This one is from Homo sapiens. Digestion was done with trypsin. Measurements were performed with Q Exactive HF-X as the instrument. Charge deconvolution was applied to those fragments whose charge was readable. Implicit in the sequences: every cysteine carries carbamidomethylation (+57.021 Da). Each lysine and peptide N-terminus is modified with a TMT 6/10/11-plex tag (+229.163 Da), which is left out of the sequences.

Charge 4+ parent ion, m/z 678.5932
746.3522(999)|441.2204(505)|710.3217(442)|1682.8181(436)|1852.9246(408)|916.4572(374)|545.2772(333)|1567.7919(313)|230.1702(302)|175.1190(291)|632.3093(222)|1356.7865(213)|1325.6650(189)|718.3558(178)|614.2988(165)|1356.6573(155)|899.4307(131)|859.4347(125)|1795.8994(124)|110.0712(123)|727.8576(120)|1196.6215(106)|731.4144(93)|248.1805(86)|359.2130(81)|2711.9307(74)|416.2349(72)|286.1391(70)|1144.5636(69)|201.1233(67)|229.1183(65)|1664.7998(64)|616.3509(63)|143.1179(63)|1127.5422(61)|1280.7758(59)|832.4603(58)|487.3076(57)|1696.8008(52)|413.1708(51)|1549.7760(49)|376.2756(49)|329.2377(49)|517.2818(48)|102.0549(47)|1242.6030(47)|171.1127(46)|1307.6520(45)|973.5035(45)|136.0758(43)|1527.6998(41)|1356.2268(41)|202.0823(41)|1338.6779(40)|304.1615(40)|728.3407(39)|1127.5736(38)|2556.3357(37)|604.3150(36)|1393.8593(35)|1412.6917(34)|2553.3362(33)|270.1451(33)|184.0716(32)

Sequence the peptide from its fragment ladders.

The 4+ precursor ion, m/z 678.5932, has neutral mass 2710.344 Da.

The y-ion series, read from the C-terminus, with a start of 19.018 (water plus a proton):
y1 175.1190: +156.1012 = R
y2 304.1615: +129.0425 = E
y3 441.2204: +137.0589 = H
y? 710.3217: +269.1013 = a stretch of undetermined residues
y? 1196.6215: +486.2998 = a gap consistent with E + K(+229.16)
y? 1325.6650: +129.0435 = E
y? 1567.7919: +242.1269 = a gap consistent with E + L/I
y? 1682.8181: +115.0262 = D
y? 1795.8994: +113.0813 = L/I
y? 1852.9246: +57.0252 = G
Gap from the last y ion to MH+: 858.43 = a stretch of undetermined residues

b ions read from the N-terminal end; the starting point is a proton (1.007):
b1 359.2130: +358.2057 = E with the terminal +229.16
b2 416.2349: +57.0219 = G
b3 545.2772: +129.0423 = E
b4 632.3093: +87.0321 = S
b5 746.3522: +114.0429 = N
b6 859.4347: +113.0825 = L/I
b7 916.4572: +57.0225 = G
b9 1144.5636: +228.1064 = a gap consistent with D + L/I, or E + V, or M + P

From these steps alone: EGESNLGLD[242.1269 Da]E[486.2998 Da][269.1013 Da]HER. L = Leu or Ile.

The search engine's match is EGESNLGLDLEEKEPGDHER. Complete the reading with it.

242.1269: LE, 242.127 by calculation
486.2998: K[TMT6plex]E, 486.300 by calculation
269.1013: PGD, 269.101 by calculation
The whole peptide comes to 2710.345 Da, against 2710.344 measured.

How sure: very high
Peak annotations: 746.3522 is b5, 441.2204 is y3, 710.3217 is y6, 1682.8181 is y12, 1852.9246 is y14, 916.4572 is b7, 545.2772 is b3, 1567.7919 is y11, 230.1702 is intact tag, 175.1190 is y1, 632.3093 is b4, 1325.6650 is y9, 718.3558 is a5, 614.2988 is b4-H2O, 899.4307 is b7-NH3, 859.4347 is b6, 1795.8994 is y13, 110.0712 is immonium H, 727.8576 is y10²⁺, 1196.6215 is y8, 359.2130 is b1, 416.2349 is b2, 286.1391 is internal GLD, 1144.5636 is b9, 201.1233 is internal LD-CO, 229.1183 is internal LD, 1664.7998 is y12-H2O, 616.3509 is internal EEK, 143.1179 is internal LG-CO, 1127.5422 is b9-NH3, 487.3076 is internal EK, 1549.7760 is y11-H2O, 517.2818 is a3, 102.0549 is immonium E, 171.1127 is internal LG, 1307.6520 is y9-H2O, 202.0823 is internal SN, 304.1615 is y2, 728.3407 is b5-H2O, 604.3150 is a4, 184.0716 is internal SN-H2O